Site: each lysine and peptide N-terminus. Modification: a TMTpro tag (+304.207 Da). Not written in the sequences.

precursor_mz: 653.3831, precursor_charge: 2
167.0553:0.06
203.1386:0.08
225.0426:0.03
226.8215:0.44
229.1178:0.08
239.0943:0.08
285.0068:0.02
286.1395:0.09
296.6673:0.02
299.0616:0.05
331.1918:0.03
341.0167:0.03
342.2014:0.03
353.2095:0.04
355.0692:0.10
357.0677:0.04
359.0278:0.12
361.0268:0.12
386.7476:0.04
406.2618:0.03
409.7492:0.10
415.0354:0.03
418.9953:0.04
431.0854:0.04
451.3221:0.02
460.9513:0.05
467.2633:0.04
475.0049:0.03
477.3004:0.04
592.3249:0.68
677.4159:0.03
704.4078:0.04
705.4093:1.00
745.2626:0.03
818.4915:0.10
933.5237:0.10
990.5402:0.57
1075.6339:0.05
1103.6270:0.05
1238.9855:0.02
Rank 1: TADIIDGLLA
Confidence: 99%
Mods: only the fixed ones; Chemical formula: C52[13C]7H101N11[15N]2O19; Share of listed intensity explained: 64%; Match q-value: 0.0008; Protein's organism: Bdellovibrio bacteriovorus; Residues the ladder does not order: L9-A10
What each peak is: y2 203.1386; DI internal 229.1178; IDG internal 286.1395; DII internal 342.2014; b1 406.2618; b2 477.3004; b3 592.3249; a4 677.4159; b4 705.4093; b5 818.4915; b6 933.5237; b7 990.5402; a8 1075.6339; b8 1103.6270

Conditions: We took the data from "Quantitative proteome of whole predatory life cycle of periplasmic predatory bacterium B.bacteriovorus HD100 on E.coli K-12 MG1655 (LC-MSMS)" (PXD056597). The material is from Bdellovibrio bacteriovorus HD100. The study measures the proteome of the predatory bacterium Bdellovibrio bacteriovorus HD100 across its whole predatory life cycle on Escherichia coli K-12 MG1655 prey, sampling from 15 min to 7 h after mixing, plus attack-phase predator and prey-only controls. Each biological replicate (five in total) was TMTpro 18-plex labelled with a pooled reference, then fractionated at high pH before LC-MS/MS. Conditions of this sample: strain: HD100 and K-12 MG1655; material: cell pellet; genotype: wild type; medium: Ca/HEPES buffer. The peptides come from proteins digested with trypsin. Instrument: Orbitrap Fusion Lumos.